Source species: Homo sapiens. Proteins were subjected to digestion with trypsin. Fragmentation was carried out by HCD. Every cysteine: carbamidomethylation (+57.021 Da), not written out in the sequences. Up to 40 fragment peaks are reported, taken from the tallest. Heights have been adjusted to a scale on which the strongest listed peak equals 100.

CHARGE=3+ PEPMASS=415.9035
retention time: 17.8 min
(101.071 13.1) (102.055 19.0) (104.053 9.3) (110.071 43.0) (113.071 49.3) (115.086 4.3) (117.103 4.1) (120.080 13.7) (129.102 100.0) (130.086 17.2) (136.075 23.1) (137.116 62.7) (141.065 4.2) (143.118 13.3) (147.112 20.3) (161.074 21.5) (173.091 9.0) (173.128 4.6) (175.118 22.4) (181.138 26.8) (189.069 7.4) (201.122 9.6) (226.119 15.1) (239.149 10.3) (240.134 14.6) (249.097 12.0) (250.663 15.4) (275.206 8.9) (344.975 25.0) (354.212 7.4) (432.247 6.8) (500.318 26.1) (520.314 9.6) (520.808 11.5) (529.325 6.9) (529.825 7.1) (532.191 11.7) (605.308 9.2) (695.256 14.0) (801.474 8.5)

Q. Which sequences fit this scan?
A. GMQKLSTPQKK
Match confidence: almost certain, 99%

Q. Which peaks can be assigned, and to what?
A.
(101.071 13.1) [imm(Q)] (102.055 19.0) [n/a] (104.053 9.3) [imm(M)] (110.071 43.0) [n/a] (113.071 49.3) [n/a] (115.086 4.3) [n/a] (117.103 4.1) [n/a] (120.080 13.7) [n/a] (129.102 100.0) [y1-H2O] (130.086 17.2) [y1-NH3] (136.075 23.1) [n/a] (137.116 62.7) [n/a] (141.065 4.2) [n/a] (143.118 13.3) [n/a] (147.112 20.3) [y1] (161.074 21.5) [a2] (173.091 9.0) [n/a] (173.128 4.6) [n/a] (175.118 22.4) [n/a] (181.138 26.8) [n/a] (189.069 7.4) [b2] (201.122 9.6) [n/a] (226.119 15.1) [n/a] (239.149 10.3) [n/a] (240.134 14.6) [n/a] (249.097 12.0) [n/a] (250.663 15.4) [y4++] (275.206 8.9) [y2] (344.975 25.0) [n/a] (354.212 7.4) [internal-PQK] (432.247 6.8) [n/a] (500.318 26.1) [y4] (520.314 9.6) [y9-H2O++] (520.808 11.5) [y9-NH3++] (529.325 6.9) [y9++] (529.825 7.1) [y9++ 13C] (532.191 11.7) [n/a] (605.308 9.2) [n/a] (695.256 14.0) [n/a] (801.474 8.5) [y7]

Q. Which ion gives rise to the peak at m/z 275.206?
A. The peak at m/z 275.206 belongs to y2, i.e. the last 2 residues (KK), charge 1+.

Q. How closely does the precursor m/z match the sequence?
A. Error in ppm: -1.9 (calculated m/z 415.9043).